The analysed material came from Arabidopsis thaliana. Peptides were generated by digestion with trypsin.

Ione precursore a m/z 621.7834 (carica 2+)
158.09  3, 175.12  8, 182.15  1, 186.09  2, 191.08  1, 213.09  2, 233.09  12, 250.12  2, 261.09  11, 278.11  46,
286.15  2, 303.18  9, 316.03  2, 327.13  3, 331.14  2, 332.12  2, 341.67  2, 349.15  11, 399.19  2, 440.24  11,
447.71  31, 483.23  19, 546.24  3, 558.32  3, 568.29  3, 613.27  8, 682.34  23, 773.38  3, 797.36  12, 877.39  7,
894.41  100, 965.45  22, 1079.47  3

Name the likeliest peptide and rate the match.
1) YNAPDNQHQR, 99%

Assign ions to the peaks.
175.12 -> y1; 303.18 -> y2; 440.24 -> y3; 568.29 -> y4; 682.34 -> y5; 341.67 -> y5++; 797.36 -> y6; 399.19 -> y6++; 894.41 -> y7; 447.71 -> y7++; 965.45 -> y8; 483.23 -> y8++; 278.11 -> b2; 349.15 -> b3; 158.09 -> y1-NH3; 286.15 -> y2-NH3; 877.39 -> y7-NH3; 261.09 -> b2-NH3; 331.14 -> b3-H2O; 332.12 -> b3-NH3; 250.12 -> a2; 613.27 -> precursor-NH3++; 186.09 -> int(NA); 213.09 -> int(PD); 327.13 -> int(PDN)

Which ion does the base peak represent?
m/z 894.41 is y7: the last 7 residues (PDNQHQR), charge 1+.

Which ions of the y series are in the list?
y1, y2, y3, y4, y5, y6, y7 and y8.